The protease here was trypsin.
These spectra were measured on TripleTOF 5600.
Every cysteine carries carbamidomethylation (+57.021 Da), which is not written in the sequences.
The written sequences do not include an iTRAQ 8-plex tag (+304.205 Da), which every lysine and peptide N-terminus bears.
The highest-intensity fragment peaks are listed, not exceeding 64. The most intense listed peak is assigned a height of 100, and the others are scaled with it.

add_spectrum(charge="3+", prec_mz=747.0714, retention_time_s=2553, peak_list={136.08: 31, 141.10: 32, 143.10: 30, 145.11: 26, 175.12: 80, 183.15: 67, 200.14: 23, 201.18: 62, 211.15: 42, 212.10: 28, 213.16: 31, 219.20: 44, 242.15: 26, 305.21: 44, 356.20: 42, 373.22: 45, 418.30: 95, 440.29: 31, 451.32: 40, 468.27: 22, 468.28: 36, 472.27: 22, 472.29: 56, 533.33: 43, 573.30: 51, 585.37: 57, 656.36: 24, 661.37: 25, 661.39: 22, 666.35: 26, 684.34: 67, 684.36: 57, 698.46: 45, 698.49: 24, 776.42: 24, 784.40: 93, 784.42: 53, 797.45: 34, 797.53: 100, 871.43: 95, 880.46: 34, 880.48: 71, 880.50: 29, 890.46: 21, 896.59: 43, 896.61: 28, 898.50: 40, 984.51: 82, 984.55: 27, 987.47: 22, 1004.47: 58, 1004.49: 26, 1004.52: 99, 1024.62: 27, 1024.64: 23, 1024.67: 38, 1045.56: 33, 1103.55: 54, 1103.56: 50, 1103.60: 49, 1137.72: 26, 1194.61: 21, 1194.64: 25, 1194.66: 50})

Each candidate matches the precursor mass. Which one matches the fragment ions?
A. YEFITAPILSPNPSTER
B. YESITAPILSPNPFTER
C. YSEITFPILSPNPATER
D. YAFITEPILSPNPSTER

Answer: C

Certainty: near certain
Labelled peaks: 871.43 = y8, 784.40 = y7, 984.51 = y9, 175.12 = y1, 880.48 = b5-H2O, 684.34 = b3, 573.30 = y5, 1194.66 = y11, 898.50 = b5, 468.28 = b1, 797.45 = b4, 1045.56 = b6, 136.08 = immonium Y, 666.35 = b3-H2O, 656.36 = a3
Another precursor seems to contribute: IDQDNNVIQVVILVPTR, 3+, precursor 747.44. Ions: 373.22 = y3, 472.29 = y4, 533.33 = b2, 585.37 = y5, 698.46 = y6, 797.53 = y7, 890.46 = b5, 1004.49 = b6, 1103.56 = b7